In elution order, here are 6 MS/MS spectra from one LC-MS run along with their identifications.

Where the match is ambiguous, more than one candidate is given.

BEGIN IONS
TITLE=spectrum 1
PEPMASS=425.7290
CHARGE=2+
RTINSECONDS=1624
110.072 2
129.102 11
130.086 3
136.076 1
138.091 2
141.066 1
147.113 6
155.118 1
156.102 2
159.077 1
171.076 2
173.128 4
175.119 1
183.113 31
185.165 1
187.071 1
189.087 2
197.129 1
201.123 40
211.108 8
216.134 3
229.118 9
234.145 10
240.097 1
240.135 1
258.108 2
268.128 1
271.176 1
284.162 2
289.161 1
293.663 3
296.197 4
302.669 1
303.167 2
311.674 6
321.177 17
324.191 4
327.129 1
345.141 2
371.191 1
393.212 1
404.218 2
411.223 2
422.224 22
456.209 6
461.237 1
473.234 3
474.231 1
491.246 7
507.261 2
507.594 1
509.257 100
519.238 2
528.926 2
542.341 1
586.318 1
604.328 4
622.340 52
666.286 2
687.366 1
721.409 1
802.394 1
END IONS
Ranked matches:
1. EVISTSSK (0.99)
Molecular formula: C35H63N9O15; Calculated mass: 849.4444 Da; Explained intensity: 76%; Measured neutral mass: 849.443 Da
Peak identities: {"y1 +K": 147.113, "y2 +S": 234.145, "y3 +S": 321.177, "y4 +T": 422.224, "y5 +S": 509.257, "y6 +I": 622.340, "y6²⁺": 311.674, "y7 +V": 721.409, "b2 +EV": 229.118, "y1-H2O": 129.102, "y1-NH3": 130.086, "y2-H2O": 216.134, "y3-H2O": 303.167, "y4-H2O": 404.218, "y5-H2O": 491.246, "y6-H2O": 604.328, "y6-H2O²⁺": 302.669, "b2-H2O": 211.108, "b3-H2O": 324.191, "b4-H2O": 411.223, "a2": 201.123, "internal ST-H2O": 171.076, "internal ST": 189.087}

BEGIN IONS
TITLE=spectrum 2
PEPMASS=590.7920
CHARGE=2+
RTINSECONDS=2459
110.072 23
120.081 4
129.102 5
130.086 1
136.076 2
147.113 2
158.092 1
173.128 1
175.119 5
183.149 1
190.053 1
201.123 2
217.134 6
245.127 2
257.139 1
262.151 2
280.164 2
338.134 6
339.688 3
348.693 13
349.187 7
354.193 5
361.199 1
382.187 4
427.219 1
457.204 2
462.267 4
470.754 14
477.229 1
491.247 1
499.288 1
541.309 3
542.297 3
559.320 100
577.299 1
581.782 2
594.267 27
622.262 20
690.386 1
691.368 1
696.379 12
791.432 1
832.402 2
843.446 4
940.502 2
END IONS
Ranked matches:
1. (pyro)-QEPFHPLSSR (0.99)
Molecular formula: C53H77N15O16; Calculated mass: 1179.5673 Da; Explained intensity: 88%; Measured neutral mass: 1179.569 Da
Peak identities: {"y1 +R": 175.119, "y2 +S": 262.151, "y3 +S": 349.187, "y4 +L": 462.267, "y5 +P": 559.320, "y5²⁺": 280.164, "y6 +H": 696.379, "y6²⁺": 348.693, "y7 +F": 843.446, "y8 +P": 940.502, "y8²⁺": 470.754, "b3 +(pyro)-QEP": 338.134, "b5 +FH": 622.262, "b7 +PL": 832.402, "y1-NH3": 158.092, "y2-NH3": 245.127, "y5-H2O": 541.309, "y5-NH3": 542.297, "y6-H2O²⁺": 339.688, "a5": 594.267, "prec-H2O²⁺": 581.782, "internal LS-CO": 173.128, "internal LS": 201.123, "internal PFH": 382.187, "immonium H": 110.072, "immonium F": 120.081}

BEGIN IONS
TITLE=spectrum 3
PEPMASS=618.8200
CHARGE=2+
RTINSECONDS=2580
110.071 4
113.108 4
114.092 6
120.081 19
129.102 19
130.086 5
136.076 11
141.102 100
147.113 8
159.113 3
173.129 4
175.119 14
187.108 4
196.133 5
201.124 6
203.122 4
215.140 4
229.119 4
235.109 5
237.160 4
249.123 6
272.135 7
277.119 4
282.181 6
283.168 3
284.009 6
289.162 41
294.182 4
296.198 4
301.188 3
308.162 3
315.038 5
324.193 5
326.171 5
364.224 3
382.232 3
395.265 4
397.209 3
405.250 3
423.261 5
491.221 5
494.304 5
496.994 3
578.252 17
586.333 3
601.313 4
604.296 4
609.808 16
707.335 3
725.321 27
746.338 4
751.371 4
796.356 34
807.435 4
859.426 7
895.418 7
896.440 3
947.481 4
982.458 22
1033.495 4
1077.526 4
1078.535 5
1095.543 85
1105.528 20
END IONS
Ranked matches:
1. (ac)-VLSVAFSSDNR (0.90)
Molecular formula: C53H85N15O19; Calculated mass: 1235.6146 Da; Explained intensity: 53%; Measured neutral mass: 1235.625 Da
Peak identities: {"y1 +R": 175.119, "y2 +N": 289.162, "y4 +SD": 491.221, "y5 +S": 578.252, "y6 +F": 725.321, "y7 +A": 796.356, "y8 +V": 895.418, "y9 +S": 982.458, "y10 +L": 1095.543, "y2-NH3": 272.135, "y10-H2O": 1077.526, "b2-H2O": 237.160, "b3-H2O": 324.193, "b4-H2O": 423.261, "a1": 114.092, "prec-H2O²⁺": 609.808, "internal SV-CO": 159.113, "internal LS-CO": 173.129, "internal SV": 187.108, "internal LS": 201.124, "internal FS": 235.109, "immonium F": 120.081, "y10-H2O iso1": 1078.535}

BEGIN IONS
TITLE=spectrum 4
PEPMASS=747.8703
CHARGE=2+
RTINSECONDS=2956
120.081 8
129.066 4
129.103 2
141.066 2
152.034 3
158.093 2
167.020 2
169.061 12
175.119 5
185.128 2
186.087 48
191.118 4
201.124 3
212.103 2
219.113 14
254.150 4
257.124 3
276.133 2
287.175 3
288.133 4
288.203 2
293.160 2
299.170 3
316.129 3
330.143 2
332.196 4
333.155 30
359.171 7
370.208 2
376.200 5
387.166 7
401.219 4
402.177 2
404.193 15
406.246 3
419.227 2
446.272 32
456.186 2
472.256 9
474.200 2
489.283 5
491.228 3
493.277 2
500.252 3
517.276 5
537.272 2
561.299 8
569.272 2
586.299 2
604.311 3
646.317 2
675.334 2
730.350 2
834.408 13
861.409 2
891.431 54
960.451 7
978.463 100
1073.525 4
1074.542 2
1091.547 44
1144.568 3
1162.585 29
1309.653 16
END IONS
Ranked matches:
1. GQFALSGSWDGTLR (0.99)
Molecular formula: C66H99N19O21; Calculated mass: 1493.7263 Da; Explained intensity: 85%; Measured neutral mass: 1493.726 Da
Peak identities: {"y1 +R": 175.119, "y2 +L": 288.203, "y4 +GT": 446.272, "y5 +D": 561.299, "y7 +SW": 834.408, "y8 +G": 891.431, "y9 +S": 978.463, "y10 +L": 1091.547, "y11 +A": 1162.585, "y12 +F": 1309.653, "b2 +GQ": 186.087, "b3 +F": 333.155, "b4 +A": 404.193, "b5 +L": 517.276, "b6 +S": 604.311, "y9-H2O": 960.451, "y10-H2O²⁺": 537.272, "y11-H2O": 1144.568, "b2-NH3": 169.061, "b3-NH3": 316.129, "b4-NH3": 387.166, "b5-NH3": 500.252, "b6-H2O": 586.299, "b8-H2O": 730.350, "a2": 158.093, "a4": 376.200, "a5": 489.283, "internal AL": 185.128, "internal FA-CO": 191.118, "internal LS": 201.124, "internal FA": 219.113, "internal QF": 276.133, "internal FAL": 332.196, "internal FALS": 419.227, "immonium F": 120.081}

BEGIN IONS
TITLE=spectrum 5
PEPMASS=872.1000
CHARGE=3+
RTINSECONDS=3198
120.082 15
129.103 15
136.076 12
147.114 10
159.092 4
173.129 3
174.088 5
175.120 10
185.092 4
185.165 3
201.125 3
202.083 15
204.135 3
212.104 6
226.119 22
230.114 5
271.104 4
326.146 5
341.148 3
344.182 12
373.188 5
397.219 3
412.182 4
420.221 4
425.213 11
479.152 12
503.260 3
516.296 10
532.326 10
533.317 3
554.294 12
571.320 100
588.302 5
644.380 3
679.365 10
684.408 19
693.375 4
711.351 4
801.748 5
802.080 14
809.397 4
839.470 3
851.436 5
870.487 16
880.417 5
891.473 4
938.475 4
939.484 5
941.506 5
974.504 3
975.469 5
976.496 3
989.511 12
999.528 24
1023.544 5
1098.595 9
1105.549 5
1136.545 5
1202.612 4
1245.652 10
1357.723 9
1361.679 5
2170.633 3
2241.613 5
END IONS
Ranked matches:
1. QM(ox)LSVQSKNSSYFVEWIPNNVK (0.90)
Molecular formula: C117H180N30O36S; Calculated mass: 2613.2897 Da; Explained intensity: 52%; Measured neutral mass: 2613.278 Da
Peak identities: {"y1 +K": 147.114, "y5": 571.320, "y6 +I": 684.408, "y7 +W": 870.487, "y8 +E": 999.528, "y9 +V": 1098.595, "y10 +F": 1245.652, "y1-H2O": 129.103, "y5-NH3": 554.294, "b2-CH4SO": 212.104, "internal LS-CO": 173.129, "internal NS-CO": 174.088, "internal LS": 201.125, "internal NS": 202.083, "internal PNN": 326.146, "internal PNNV": 425.213, "immonium F": 120.082, "immonium Y": 136.076, "immonium W": 159.092}

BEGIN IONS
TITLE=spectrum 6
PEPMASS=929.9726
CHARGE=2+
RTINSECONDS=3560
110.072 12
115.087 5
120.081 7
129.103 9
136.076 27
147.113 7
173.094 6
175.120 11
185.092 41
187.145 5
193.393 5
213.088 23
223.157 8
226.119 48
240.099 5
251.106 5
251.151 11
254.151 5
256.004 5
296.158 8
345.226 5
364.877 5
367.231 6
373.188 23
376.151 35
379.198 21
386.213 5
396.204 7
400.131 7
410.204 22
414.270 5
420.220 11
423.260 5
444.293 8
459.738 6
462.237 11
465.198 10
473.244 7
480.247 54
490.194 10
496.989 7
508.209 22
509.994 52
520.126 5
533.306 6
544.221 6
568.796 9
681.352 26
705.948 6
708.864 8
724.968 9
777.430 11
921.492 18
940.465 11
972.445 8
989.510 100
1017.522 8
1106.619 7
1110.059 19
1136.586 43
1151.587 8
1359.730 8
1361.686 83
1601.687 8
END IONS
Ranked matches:
1. (pyro)-QIATTPQFPDMILSASR (0.99)
Molecular formula: C82H131N21O26S; Calculated mass: 1857.9295 Da; Explained intensity: 42%; Measured neutral mass: 1857.931 Da
Peak identities: {"y1 +R": 175.120, "y4 +SAS": 420.220, "y5 +L": 533.306, "y7 +MI": 777.430, "y9 +PD": 989.510, "y10 +F": 1136.586, "y10²⁺": 568.796, "y12 +PQ": 1361.686, "y12²⁺": 681.352, "b3 +(pyro)-QIA": 296.158, "b4-H2O": 379.198, "b5-H2O": 480.247, "internal PQF": 373.188, "internal DMIL": 473.244, "immonium F": 120.081}

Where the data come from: Taxon: Homo sapiens. The technique used to fragment the peptides was HCD.